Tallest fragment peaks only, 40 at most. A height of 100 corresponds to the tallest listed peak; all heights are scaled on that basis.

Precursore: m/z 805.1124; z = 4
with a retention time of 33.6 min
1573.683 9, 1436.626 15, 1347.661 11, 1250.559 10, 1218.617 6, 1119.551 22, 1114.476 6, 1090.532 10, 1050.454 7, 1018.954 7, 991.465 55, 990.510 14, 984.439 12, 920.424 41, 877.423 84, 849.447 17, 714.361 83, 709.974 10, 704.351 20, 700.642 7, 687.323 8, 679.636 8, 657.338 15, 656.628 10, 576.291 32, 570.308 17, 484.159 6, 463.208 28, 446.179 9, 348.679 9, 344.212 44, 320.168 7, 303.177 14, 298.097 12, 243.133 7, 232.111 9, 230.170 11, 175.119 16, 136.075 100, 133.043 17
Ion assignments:
y1 +R: 175.119
y3 +GA: 303.177
y4 +C[Carbamidomethyl]: 463.208
y4++: 232.111
y5 +L: 576.291
y6 +Q: 704.351
y8 +DT: 920.424
y9 +A: 991.465
y10 +V: 1090.532
y11 +C[Carbamidomethyl]: 1250.559
y13 +GE: 1436.626
y14 +H: 1573.683
y19++: 1114.476
b1 +[TMT6plex]-N: 344.212
b3 +PE: 570.308
b4 +S: 657.338
b5 +G: 714.361
b6 +Y: 877.423
b7 +I: 990.510
b8 +E: 1119.551
b9 +V: 1218.617
b10 +E: 1347.661
b15++: 984.439
b15+++: 656.628
b16+++ +C[Carbamidomethyl]: 709.974
y4-NH3: 446.179
y6-NH3: 687.323
int(IE): 243.133
int(HC[Carbamidomethyl]): 298.097
int(C[Carbamidomethyl]HGE): 484.159
imm. C(cam): 133.043
imm. Y: 136.075
cleaved tag: 230.170
Best hit: [TMT6plex]-NPESGYIEVEHC[Carbamidomethyl]HGEC[Carbamidomethyl]VADTQLC[Carbamidomethyl]GAR
Probability correct: 99%
PTMs: a TMT 6/10/11-plex tag on the N-terminus, carbamidomethylation on C12, carbamidomethylation on C16 and carbamidomethylation on C23
Chemical formula: C129[13C]4H206N39[15N]O47S3
Monoisotopic mass: 3216.4226 Da
Backbone bonds with an ion: 20 of 25
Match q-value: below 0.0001
Observed mass: 3216.420 Da

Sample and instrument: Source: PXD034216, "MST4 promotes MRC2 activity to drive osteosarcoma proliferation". This sample is of Homo sapiens origin. The sample: strain: SaOS-2; material: osteosarcoma cells; tmt mix: MST4 overexpression and empty vector control, three replicates each. Proteins were cut into peptides with trypsin. The fragmentation method was HCD, and the measurements were made on Orbitrap Fusion.